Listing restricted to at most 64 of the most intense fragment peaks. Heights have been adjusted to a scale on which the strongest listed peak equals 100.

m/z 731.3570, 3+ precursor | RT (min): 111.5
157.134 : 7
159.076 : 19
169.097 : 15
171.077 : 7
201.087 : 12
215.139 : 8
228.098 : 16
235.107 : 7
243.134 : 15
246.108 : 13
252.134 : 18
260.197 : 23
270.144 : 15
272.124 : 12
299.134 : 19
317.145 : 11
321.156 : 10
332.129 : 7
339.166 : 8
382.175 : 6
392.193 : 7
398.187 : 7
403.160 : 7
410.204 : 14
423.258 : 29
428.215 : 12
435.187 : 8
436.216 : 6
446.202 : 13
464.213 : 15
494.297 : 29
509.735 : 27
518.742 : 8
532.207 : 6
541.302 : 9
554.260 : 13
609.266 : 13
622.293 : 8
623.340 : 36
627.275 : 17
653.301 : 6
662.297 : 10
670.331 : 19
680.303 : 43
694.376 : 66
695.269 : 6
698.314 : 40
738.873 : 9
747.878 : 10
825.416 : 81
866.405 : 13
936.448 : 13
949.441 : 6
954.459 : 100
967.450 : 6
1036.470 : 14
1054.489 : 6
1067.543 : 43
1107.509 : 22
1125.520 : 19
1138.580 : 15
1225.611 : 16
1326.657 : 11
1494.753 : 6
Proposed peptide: TGSAFYAPATSAIEMAEAYLK (very high)
Elemental formula: C99H150N22O32S | Monoisotopic mass: 2191.0507 Da | Mass error: -0.7 ppm | Intensity explained: 84% | Bonds covered: 17 of 20 | Source protein: Malate dehydrogenase (mdh, A1AZH9) | Protein positions: 228-248 | Organism: Paracoccus denitrificans | Observed mass: 2191.049 Da
Annotation:
159.076 → b2
169.097 → internal AP
201.087 → internal AE
215.139 → internal IE-CO
228.098 → b3-H2O
235.107 → internal YA
243.134 → internal IE
246.108 → b3
252.134 → internal PAT-H2O
260.197 → y2
270.144 → internal PAT
272.124 → internal AEA
299.134 → b4-H2O
317.145 → b4
332.129 → internal EMA
382.175 → internal AFY
423.258 → y3
428.215 → internal PATSA
435.187 → internal AEAY
436.216 → a5
446.202 → b5-H2O
464.213 → b5
494.297 → y4
609.266 → b6-H2O
623.340 → y5
627.275 → b6
680.303 → b7-H2O
694.376 → y6
698.314 → b7
738.873 → y14-H2O 2+
747.878 → y14 2+
825.416 → y7
866.405 → b9
936.448 → y8-H2O
949.441 → b10-H2O
954.459 → y8
967.450 → b10
1036.470 → b11-H2O
1054.489 → b11
1067.543 → y9
1107.509 → b12-H2O
1125.520 → b12
1138.580 → y10
1225.611 → y11
1326.657 → y12
1494.753 → y14

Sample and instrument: The sample comes from Paracoccus denitrificans SD1. Conditions of this sample: material: cells. For digestion, trypsin was used. Data were collected with HCD fragmentation on Orbitrap Exploris 480.